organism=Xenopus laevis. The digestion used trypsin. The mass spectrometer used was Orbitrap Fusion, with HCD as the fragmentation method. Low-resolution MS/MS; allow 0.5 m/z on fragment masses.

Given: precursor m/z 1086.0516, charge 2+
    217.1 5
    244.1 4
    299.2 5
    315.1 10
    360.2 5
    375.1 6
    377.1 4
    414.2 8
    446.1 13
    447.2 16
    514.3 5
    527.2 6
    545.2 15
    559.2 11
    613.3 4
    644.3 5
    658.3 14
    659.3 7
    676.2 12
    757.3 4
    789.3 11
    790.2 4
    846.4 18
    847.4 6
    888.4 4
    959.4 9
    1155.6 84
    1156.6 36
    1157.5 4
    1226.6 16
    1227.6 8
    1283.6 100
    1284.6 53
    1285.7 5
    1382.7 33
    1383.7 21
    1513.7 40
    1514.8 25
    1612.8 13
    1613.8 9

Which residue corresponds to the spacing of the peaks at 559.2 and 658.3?
A difference of 99.1 is observed; it matches valine (V), residue mass 99.1.

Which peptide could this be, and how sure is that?
IMDQAVMVGAPVIGLNDSGGAR (almost certain, 99%)

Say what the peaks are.
1283.6 -> y14, 1155.6 -> y12, 1284.6 -> y14 isotope, 1513.7 -> y16, 1156.6 -> y12 isotope, 1382.7 -> y15, 1514.8 -> y16 isotope, 1383.7 -> y15 isotope, 846.4 -> y9, 447.2 -> y5, 1226.6 -> y13, 545.2 -> y6-NH3, 658.3 -> b6, 1612.8 -> y17, 676.2 -> y7, 789.3 -> y8 or b7, 559.2 -> b5, 959.4 -> y10, 1613.8 -> y17 isotope, 1227.6 -> y13 isotope, 847.4 -> y9 isotope, 217.1 -> a2, 757.3 -> y16 2+, 888.4 -> b8

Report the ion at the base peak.
m/z: 1283.6 | Ion: y14 | Description: the last 14 residues (GAPVIGLNDSGGAR), charge 1+

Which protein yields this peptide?
Propionyl-CoA carboxylase beta chain, mitochondrial (pccb.L, Q6P7H8), residues 146 to 167; the same sequence is also encoded elsewhere (other genes: 2).

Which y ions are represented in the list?
y5, y7, y9, y10, y12, y13, y14, y15, y16 and y17.